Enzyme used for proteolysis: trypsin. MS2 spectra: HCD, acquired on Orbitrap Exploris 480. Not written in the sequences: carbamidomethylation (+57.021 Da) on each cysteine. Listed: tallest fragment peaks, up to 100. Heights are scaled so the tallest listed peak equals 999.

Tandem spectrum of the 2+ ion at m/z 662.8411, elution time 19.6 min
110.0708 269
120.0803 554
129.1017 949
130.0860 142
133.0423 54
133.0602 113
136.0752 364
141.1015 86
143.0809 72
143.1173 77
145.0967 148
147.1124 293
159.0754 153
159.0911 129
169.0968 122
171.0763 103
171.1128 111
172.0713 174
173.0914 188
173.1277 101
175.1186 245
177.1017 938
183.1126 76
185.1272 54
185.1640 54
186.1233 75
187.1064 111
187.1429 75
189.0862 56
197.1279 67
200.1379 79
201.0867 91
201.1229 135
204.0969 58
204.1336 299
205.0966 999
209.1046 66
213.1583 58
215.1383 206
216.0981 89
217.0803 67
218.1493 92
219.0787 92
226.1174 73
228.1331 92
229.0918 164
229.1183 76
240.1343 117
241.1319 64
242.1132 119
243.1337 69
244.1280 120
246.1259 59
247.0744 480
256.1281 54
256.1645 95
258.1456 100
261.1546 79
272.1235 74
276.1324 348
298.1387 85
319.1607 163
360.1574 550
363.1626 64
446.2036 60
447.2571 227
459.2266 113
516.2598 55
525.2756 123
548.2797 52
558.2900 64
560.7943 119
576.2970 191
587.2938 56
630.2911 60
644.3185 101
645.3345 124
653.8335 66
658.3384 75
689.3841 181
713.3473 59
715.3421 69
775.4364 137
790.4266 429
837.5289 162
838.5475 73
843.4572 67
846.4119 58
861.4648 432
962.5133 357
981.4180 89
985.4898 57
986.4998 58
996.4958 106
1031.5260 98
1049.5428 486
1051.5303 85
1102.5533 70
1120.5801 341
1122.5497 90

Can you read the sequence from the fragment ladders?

The precursor's neutral mass is 1323.668 Da, given m/z 662.8411 and charge 2+.

The y series goes from the C-terminus, and its starting value is water plus a proton (19.018):
y1 147.1124: +128.0946 = K
y2 204.1336: +57.0212 = G
y3 319.1607: +115.0271 = D
y4 447.2571: +128.0964 = K
y5 576.2970: +129.0399 = E
y6 689.3841: +113.0871 = L/I
y7 790.4266: +101.0425 = T
y8 861.4648: +71.0382 = A
y9 962.5133: +101.0485 = T
y10 1049.5428: +87.0295 = S
y11 1120.5801: +71.0373 = A
Mass difference, last y ion to MH+: 204.09 = a gap, perhaps F + G

Here is the b series, read from the N-terminus and starting from a proton (1.007):
b2 205.0966: +204.0893 = a gap, perhaps F + G
b3 276.1324: +71.0358 = A
b4 363.1626: +87.0302 = S

Together the steps give {204.0893}ASTATLEKDGK, with each open stretch written as its mass. I and L are not distinguished.

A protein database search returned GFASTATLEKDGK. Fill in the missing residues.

- GF: calculated 204.090, observed 204.0893
Calculated mass 1323.667 Da; observed 1323.668 Da.

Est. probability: 99%
Ions assigned: y(1) at 147.11 | y(2) at 204.13 | y(3) at 319.16 | y(4) at 447.26 | y(5) at 576.30 | y(6) at 689.38 | y(7) at 790.43 | y(8) at 861.46 | y(9) at 962.51 | y(10) at 1049.54 | y(10)^2 at 525.28 | y(11) at 1120.58 | y(11)^2 at 560.79 | b(2) at 205.10 | b(3) at 276.13 | b(4) at 363.16 | y(1)-H2O at 129.10 | y(1)-NH3 at 130.09 | y(2)-H2O at 186.12 | y(2)-NH3 at 187.11 | y(5)-H2O at 558.29 | y(8)-H2O at 843.46 | y(10)-H2O at 1031.53 | b(5)-H2O at 446.20 | a(2) at 177.10 | prec-H2O^2 at 653.83 | internal-TA-CO at 145.10 | internal-AS at 159.08 | internal-ST-H2O at 171.08 | internal-TA at 173.09 | internal-TL-CO at 187.14 | internal-ST at 189.09 | internal-TL-H2O at 197.13 | internal-TL at 215.14 | internal-EK-H2O at 240.13 | internal-LE at 243.13 | internal-KD at 244.13 | internal-EK at 258.15 | imm. F at 120.08